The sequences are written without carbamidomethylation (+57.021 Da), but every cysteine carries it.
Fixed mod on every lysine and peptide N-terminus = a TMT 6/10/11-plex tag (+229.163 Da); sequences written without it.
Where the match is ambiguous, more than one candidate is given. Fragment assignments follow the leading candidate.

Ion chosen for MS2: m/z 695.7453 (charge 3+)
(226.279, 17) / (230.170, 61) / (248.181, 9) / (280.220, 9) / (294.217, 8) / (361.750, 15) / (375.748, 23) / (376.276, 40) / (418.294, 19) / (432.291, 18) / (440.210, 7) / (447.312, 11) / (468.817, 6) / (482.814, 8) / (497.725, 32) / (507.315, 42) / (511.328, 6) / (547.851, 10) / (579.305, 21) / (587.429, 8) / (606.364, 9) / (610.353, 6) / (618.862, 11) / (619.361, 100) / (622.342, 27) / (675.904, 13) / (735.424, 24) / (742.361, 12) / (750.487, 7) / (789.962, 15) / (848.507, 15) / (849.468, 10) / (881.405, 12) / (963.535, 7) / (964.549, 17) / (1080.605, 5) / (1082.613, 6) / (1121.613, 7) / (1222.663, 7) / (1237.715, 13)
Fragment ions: 230.170 is tag ion; 294.217 is b1++; 375.748 is b2++; 376.276 is y1; 432.291 is b3++; 482.814 is b4++; 507.315 is y2; 511.328 is b5++; 587.429 is b1; 610.353 is b7-H2O++; 619.361 is b7++; 622.342 is y3; 675.904 is b8++; 735.424 is y4; 750.487 is b2; 789.962 is b10++; 848.507 is y5; 963.535 is y6; 1121.613 is y8; 1222.663 is y9; 1237.715 is b7
Suggested sequence: KYITGTDILDMK [0.99]
Chemical formula: C86[13C]12H164N17[15N]3O26S
Monoisotopic mass: 2084.2160 Da
Explained intensity: 66%
Bond coverage: 11 of 11
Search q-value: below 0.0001
Protein match: Transmembrane emp24 domain-containing protein 5 (TMED5, Q9Y3A6)
Location: 141-152
Taxon: Homo sapiens
Precursor neutral mass: 2084.214 Da

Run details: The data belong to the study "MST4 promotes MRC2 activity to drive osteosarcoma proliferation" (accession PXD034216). The biological source of the sample is Homo sapiens. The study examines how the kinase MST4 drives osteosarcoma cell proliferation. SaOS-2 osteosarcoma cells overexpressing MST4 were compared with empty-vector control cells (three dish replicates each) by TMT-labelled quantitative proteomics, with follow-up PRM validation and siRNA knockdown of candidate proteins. Proteolysis: trypsin. The measurements used Orbitrap Fusion as the mass spectrometer and HCD for fragmentation.